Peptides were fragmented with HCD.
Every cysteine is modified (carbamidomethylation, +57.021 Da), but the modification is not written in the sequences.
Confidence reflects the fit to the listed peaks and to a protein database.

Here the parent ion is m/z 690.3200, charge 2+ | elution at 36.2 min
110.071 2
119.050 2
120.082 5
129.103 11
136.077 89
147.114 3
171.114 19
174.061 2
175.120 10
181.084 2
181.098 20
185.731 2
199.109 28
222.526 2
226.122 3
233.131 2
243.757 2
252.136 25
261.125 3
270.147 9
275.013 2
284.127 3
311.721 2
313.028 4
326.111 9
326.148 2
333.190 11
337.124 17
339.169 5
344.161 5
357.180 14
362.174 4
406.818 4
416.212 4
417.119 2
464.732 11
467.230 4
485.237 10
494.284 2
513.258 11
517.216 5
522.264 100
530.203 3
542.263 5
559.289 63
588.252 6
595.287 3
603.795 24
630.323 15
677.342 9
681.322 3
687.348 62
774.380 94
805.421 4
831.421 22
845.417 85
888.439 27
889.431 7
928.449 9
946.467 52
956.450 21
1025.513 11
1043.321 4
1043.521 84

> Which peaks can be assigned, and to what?
imm Y	136.077
internal PT-CO	171.114
b1	174.061
y1	175.120
internal PT-H2O	181.098
internal PT	199.109
internal GAP	226.122
internal YP-CO	233.131
internal PTA-H2O	252.136
internal YP	261.125
internal PTA	270.147
y3	333.190
b2	337.124
internal YPT-H2O	344.161
internal PTAS	357.180
internal YPT	362.174
y10-H2O^2	464.732
internal PTASGA	485.237
y11-H2O^2	513.258
b4-H2O	517.216
y11^2	522.264
y5-NH3	542.263
y5	559.289
b5-H2O	588.252
y12-NH3^2	595.287
y12^2	603.795
y6	630.323
precursor-H2O^2	681.322
y7	687.348
y8	774.380
y9	845.417
y10-H2O	928.449
y10	946.467
y11-H2O	1025.513
y11	1043.521

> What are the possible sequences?
(ac)-MYPTASGAPEASR
Confidence: 0.99